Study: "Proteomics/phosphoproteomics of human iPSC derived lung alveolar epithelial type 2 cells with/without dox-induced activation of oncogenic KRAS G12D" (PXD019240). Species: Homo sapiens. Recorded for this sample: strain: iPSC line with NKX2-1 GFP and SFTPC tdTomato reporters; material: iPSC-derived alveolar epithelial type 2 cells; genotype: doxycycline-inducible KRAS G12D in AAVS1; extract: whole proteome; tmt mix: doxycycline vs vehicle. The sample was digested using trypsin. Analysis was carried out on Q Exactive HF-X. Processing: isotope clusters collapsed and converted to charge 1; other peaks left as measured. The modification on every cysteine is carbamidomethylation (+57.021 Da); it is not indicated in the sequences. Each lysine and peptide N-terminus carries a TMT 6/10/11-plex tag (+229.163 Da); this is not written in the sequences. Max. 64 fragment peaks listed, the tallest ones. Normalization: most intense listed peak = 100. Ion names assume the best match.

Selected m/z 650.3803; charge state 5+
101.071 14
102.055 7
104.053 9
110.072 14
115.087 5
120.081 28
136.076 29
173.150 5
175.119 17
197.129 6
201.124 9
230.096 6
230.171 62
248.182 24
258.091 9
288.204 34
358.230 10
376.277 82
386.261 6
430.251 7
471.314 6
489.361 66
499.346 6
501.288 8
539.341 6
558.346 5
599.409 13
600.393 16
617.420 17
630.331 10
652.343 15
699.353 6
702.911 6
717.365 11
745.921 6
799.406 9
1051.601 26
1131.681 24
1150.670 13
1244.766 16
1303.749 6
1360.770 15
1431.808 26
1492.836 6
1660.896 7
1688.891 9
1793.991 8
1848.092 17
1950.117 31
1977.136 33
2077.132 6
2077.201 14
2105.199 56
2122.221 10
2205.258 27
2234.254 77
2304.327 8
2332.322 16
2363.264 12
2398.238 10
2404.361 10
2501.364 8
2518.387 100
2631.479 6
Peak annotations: 376.277 y1; 489.361 y2; 617.420 y3; 358.230 b1; 471.314 b2; 558.346 b3; 1131.681 b6; 1244.766 b7; 745.921 b9^2+; 1848.092 b10; 1977.136 b11; 2105.199 b12; 2332.322 b14; 2518.387 b16; 2631.479 b17; 599.409 y3-H2O; 600.393 y3-NH3; 2501.364 b16-NH3; 2077.201 a12; 2304.327 a14; 201.124 internal LS; 101.071 imm(Q); 102.055 imm(E); 104.053 imm(M); 230.171 tag ion
Proposed peptides:
1. QLSSEKLMDKEQQVADLQLK: near certain
Modified residues: only the fixed ones
Chemical formula: C131[13C]16H251N31[15N]4O43S
Theoretical neutral mass: 3246.8669 Da
Intensity explained: 52%
Bonds covered: 14 of 19
Stretches of unproven order: S4-K6, M8-D9, Q13-V14, A15-D16